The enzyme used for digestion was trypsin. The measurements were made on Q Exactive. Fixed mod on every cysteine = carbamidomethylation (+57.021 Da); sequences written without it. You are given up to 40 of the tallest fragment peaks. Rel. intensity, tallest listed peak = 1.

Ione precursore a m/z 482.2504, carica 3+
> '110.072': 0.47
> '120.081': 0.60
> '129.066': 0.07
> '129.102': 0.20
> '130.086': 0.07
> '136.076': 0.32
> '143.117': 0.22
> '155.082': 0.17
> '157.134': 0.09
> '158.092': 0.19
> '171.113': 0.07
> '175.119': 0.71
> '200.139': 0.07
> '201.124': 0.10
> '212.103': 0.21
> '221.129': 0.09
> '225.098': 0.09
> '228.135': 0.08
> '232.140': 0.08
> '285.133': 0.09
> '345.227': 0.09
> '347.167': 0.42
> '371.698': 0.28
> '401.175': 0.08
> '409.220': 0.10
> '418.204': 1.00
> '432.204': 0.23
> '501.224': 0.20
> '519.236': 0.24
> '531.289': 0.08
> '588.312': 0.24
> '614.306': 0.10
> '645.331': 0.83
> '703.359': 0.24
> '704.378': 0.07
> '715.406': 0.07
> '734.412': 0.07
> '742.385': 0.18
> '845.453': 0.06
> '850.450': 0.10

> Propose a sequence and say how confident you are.
* FFHSIAPGGLAGDR - 99%

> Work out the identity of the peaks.
y(4) 418.20 | y(7) 645.33 | y(1) 175.12 | Imm-F 120.08 | Imm-H 110.07 | y(3) 347.17 | y(8)(2+) 371.70 | b(6) 703.36 | y(6) 588.31 | b(4) 519.24 | b(3) 432.20 | int(GL-28) 143.12 | int(PGG) 212.10 | b(4)-18 501.22 | y(1)-17 158.09 | y(8) 742.39 | int(PG) 155.08 | int(HSIA) 409.22 | int(SI) 201.12 | b(5)-18 614.31 | int(HS) 225.10 | int(FH) 285.13 | y(5) 531.29 | y(4)-17 401.18 | int(GGL) 228.14 | int(GL) 171.11 | int(AG) 129.07

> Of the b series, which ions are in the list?
b3, b4 and b6.

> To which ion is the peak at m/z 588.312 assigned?
mz=588.312; ion=y(6); description=the last 6 residues (GLAGDR), charge 1+

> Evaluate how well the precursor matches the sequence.
Calculation gives m/z 482.2492, hence an error of +2.4 ppm.

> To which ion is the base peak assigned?
The peak at m/z 418.204 belongs to y(4), i.e. the last 4 residues (AGDR), charge 1+.